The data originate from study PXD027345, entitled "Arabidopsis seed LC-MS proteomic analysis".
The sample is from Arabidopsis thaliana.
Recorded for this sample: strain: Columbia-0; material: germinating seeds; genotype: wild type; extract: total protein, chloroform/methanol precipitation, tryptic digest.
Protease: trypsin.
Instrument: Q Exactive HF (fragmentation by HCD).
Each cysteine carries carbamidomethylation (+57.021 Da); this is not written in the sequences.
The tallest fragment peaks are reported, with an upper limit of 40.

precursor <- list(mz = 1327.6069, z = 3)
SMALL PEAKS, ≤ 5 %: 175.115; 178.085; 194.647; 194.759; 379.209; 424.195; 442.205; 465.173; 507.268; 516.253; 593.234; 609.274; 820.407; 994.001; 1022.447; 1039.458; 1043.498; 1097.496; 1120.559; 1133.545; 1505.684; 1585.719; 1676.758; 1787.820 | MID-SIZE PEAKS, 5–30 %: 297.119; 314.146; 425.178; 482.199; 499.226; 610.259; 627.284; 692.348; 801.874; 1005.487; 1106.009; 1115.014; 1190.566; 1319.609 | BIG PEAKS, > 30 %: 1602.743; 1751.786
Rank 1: QGQPWEGQGQQGQQGRQ[Deamidated]GQQGQPWEGQGQQGQQGFR isolated at M+1 (very low) or QGQPWEGQGQQGQQGRQGQ[Deamidated]QGQPWEGQGQQGQQGFR isolated at M+1 (very low)
Assignments (best match):
| m/z | ion |
|---|---|
| 1602.743 | y14 |
| 1190.566 | y11 |
| 1005.487 | y9 |
| 314.146 | b3 |
| 297.119 | b3-17 |
| 1319.609 | y12 |
| 801.874 | y14(2+) |
| 692.348 | y6 |
| 379.209 | y3 |
| 820.407 | y7 |
| 1787.820 | y16 |
| 507.268 | y4 |
| 442.205 | int(QGQQ) |
| 1585.719 | y14-17 |
| 1133.545 | y10 |
| 1505.684 | y13 |